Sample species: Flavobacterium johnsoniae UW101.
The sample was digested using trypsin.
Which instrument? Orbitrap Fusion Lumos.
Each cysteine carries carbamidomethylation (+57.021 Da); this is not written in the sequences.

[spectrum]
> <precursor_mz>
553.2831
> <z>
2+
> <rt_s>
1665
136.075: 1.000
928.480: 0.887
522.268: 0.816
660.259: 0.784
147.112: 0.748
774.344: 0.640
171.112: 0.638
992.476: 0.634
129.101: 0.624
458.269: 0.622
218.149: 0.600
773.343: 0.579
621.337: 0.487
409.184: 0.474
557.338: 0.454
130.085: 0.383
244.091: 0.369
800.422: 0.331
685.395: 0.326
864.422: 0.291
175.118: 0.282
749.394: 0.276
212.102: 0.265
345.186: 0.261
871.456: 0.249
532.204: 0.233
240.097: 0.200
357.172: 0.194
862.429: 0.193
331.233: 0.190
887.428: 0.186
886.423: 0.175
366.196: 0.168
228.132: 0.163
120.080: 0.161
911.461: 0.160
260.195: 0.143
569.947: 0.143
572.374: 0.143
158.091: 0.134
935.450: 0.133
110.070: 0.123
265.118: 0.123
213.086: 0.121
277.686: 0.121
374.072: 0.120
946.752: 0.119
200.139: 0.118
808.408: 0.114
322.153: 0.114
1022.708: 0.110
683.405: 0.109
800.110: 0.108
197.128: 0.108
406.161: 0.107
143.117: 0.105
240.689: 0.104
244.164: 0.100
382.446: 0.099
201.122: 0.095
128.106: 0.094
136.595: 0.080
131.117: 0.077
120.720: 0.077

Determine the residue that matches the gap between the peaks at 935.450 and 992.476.
Observed 57.026, residue mass 57.021, matched to glycine (G).

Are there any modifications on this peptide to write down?
Yes, this peptide carries oxidation on M9.

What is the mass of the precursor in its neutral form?
Multiplying (m/z − 1.00728) by 2 gives a neutral mass of 1104.552 Da.

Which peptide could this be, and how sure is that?
IGADQVLSM(ox)R
How sure: very strong, 99%

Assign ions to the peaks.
{"y9-CH4SO": 928.480, "y4": 522.268, "b2": 171.112, "y9": 992.476, "y4-CH4SO": 458.269, "y5": 621.337, "y3": 409.184, "y5-CH4SO": 557.338, "int GAD": 244.091, "y7-CH4SO": 800.422, "y6-CH4SO": 685.395, "y7": 864.422, "y1": 175.118, "y6": 749.394, "y3-CH4SO": 345.186, "y8-CH4SO": 871.456, "b4": 357.172, "y6-H2O 2+": 366.196, "y1-NH3": 158.091, "y8": 935.450, "y2": 322.153, "a2": 143.117}